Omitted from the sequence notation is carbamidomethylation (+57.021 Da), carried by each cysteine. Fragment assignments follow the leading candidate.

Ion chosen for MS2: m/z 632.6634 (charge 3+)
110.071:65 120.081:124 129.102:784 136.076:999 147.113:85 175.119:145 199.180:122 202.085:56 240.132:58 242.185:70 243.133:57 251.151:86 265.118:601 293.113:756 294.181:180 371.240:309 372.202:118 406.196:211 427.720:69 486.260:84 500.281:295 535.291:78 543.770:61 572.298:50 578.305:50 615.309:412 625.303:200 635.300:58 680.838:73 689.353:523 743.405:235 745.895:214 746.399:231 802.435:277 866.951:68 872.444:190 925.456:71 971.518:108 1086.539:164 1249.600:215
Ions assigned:
Y immonium	136.076
b2	293.113
a2	265.118
y11++	689.353
y5	615.309
y3	371.240
y4	500.281
y13++	802.435
y6	743.405
y12++ M+1	746.399
y10	1249.600
y12++	745.895
b3	406.196
y10++	625.303
y7	872.444
y9	1086.539
y1	175.119
y6++	372.202
y8	971.518
y8++	486.260
y13+++	535.291
y11-NH3++	680.838
b7	925.456
internal-IK	242.185
y7-H2O++	427.720
y14++	866.951
y9++	543.770
internal-EL	243.133
y14+++	578.305
Top candidate: YELIKYDVEKDEPVR, 99%
Chemical formula: C86H134N20O28; Theoretical neutral mass: 1894.9676 Da; Share of listed intensity explained: 80%; Backbone bonds with an ion: 13 of 14; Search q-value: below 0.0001; Taxon: Mus musculus

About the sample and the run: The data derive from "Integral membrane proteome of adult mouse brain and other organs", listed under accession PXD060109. Sample source (organism): Mus musculus. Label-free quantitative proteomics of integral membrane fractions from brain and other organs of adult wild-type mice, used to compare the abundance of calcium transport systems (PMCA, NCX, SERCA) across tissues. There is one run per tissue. Digestion was done with trypsin.